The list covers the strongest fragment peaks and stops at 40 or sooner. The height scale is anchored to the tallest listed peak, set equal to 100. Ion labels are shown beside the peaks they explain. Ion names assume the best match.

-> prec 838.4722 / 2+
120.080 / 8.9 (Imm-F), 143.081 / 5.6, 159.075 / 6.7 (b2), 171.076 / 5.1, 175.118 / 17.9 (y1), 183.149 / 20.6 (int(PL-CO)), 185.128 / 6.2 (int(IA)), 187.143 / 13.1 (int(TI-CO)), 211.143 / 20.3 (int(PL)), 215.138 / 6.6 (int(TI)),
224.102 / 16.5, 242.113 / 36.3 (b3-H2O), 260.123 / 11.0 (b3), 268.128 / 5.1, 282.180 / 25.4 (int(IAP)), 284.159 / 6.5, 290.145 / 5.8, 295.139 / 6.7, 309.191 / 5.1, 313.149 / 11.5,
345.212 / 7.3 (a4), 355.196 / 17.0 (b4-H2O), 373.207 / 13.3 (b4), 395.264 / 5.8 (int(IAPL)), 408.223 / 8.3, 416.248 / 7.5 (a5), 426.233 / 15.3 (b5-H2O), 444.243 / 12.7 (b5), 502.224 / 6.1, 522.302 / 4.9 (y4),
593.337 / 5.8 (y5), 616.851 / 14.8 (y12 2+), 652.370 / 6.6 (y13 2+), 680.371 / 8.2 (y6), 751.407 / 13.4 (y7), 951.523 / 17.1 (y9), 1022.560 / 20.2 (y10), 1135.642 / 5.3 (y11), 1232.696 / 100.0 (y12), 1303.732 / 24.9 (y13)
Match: ASTIAPLALSASASFIR (prob. 99%)
PTMs: none
Molecular formula: C75H126N20O23
Mass error: -0.4 ppm
Explained intensity: 85%
Cleavages seen: 12 of 16
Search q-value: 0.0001
From protein: BMA-MYO-3 (Bma-myo-3, A0A1P6BIP7)
Protein positions: 1940-1956
Protein's organism: Brugia malayi
Observed mass: 1674.930 Da
Order taken from the database: A1-S2, L9-S10, S14-I16

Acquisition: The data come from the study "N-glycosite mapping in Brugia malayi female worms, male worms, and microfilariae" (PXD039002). Species of origin: Brugia malayi. Experimental condition: material: whole worms; time: adult male; treatment: PNGase F deglycosylation in 18O water; extract: total tryptic peptides (no enrichment). The digesting enzyme was trypsin. Measured on Q Exactive.